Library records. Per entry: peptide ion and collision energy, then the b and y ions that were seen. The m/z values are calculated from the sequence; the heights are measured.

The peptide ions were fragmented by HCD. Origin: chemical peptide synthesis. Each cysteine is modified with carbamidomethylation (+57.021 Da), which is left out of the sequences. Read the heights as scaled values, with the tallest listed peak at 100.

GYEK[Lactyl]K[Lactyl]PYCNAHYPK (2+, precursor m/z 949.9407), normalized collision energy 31
147.113 27 y1
221.092 41 b2
244.166 100 y2
350.135 53 b3
407.229 44 y3
544.288 20 y4
550.251 81 b4
615.325 12 y5
729.368 39 y6
746.830 9 b11(2+)
750.367 28 b5
1052.462 2 y8
1355.594 7 b10
1492.653 3 b11

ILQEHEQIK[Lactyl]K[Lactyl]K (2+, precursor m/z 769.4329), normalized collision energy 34
147.113 30 y1
227.175 27 b2
347.229 100 y2
355.234 24 b3
484.277 9 b4
527.798 32 y7(2+)
547.345 61 y3
592.320 7 y8(2+)
621.336 20 b5
656.349 19 y9(2+)
660.429 18 y4
712.891 44 y10(2+)
750.378 25 b6
788.488 25 y5
878.437 59 b7
917.530 48 y6
991.521 46 b8
1054.589 45 y7
1183.632 36 y8
1191.637 38 b9
1311.690 27 y9
1391.753 10 b10

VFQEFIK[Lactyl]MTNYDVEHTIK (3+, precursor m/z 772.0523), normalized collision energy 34
147.113 60 y1
247.144 59 b2
361.245 41 y3
375.203 44 b3
498.303 70 y4
504.245 14 b4
627.346 46 y5
726.414 48 y6
764.398 14 b6
775.880 22 y12(2+)
841.441 86 y7
1004.505 54 y8
1034.506 24 y16(2+)
1118.548 75 y9
1219.595 100 y10
1350.636 88 y11
1550.752 32 y12

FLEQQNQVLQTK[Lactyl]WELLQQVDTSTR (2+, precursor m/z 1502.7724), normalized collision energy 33
175.119 24 y1
261.160 17 b2
276.167 8 y2
363.199 15 y3
390.202 12 b3
464.246 100 y4
518.261 9 b4
579.273 59 y5
646.320 13 b5
678.342 32 y6
760.362 19 b6
806.400 47 y7
858.441 8 b13(2+)
888.421 12 b7
934.459 51 y8
987.489 18 b8
1047.543 47 y9
1160.627 38 y10
1289.670 43 y11
1475.749 37 y12
1675.865 13 y13
1776.913 21 y14
1904.971 17 y15

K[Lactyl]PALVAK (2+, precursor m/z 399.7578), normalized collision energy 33
147.113 51 y1
218.150 48 y2
298.176 13 b2
299.700 30 y6(2+)
317.218 37 y3
369.213 45 b3
430.302 21 y4
482.297 28 b4
501.340 39 y5
581.366 12 b5
598.392 100 y6
652.403 1 b6

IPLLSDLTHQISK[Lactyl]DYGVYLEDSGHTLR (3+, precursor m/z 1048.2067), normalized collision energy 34
175.119 18 y1
211.144 56 b2
288.203 5 y2
324.228 32 b3
389.251 10 y3
437.312 8 b4
495.785 4 b9(2+)
514.262 7 y9(2+)
526.310 3 y4
559.814 14 b10(2+)
583.331 10 y5
595.794 5 y10(2+)
639.371 7 b6
670.363 48 y6
785.390 34 y7
817.443 16 b14(2+)
853.503 3 b8
914.433 57 y8
927.486 4 b16(2+)
990.562 6 b9
1027.517 64 y9
1118.620 22 b10
1190.580 100 y10
1231.704 15 b11
1289.648 22 y11
1310.138 3 y22(2+)
1318.737 7 b12
1346.670 43 y12
1353.654 10 y23(2+)
1410.196 8 y24(2+)
1466.738 6 y25(2+)
1509.733 24 y13
1515.264 6 y26(2+)
1624.760 16 y14
1633.880 4 b14
1853.964 5 b16
1911.908 11 y16